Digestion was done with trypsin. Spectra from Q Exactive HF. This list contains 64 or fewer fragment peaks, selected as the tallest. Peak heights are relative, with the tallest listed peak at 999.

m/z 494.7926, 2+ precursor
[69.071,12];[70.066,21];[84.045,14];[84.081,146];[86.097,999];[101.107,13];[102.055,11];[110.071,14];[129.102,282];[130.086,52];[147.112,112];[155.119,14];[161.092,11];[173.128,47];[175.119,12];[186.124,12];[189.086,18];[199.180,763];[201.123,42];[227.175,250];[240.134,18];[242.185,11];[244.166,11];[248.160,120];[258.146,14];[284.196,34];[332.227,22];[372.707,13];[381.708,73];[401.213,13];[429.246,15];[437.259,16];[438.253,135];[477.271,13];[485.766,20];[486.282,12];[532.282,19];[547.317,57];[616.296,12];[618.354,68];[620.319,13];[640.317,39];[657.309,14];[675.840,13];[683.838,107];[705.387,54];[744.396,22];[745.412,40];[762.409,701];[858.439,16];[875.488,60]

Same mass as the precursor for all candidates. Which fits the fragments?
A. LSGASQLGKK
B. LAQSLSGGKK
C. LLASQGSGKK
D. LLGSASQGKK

LLGSASQGKK, choice D. Matched b and y ions per candidate: 6 for A, 4 for B, 7 for C and 11 for D.

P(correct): 99%
Peak labels: Imm-Q-NH3 = 84.045, Imm-K-NH3 = 84.081, Imm-L/I = 86.097, Imm-K = 101.107, y1-H2O = 129.102, y1-NH3 = 130.086, y1 = 147.112, int GK = 186.124, a2 = 199.180, b2 = 227.175, int LGS-H2O = 240.134, int LGS = 258.146, b3 = 284.196, y3 = 332.227, y8-H2O++ = 372.707, y8++ = 381.708, int SQGK = 401.213, y9-H2O++ = 429.246, y9++ = 438.253, parent-NH3++ = 486.282, y5 = 547.317, y6 = 618.354, y7 = 705.387, y8-H2O = 744.396, y8 = 762.409, y9 = 875.488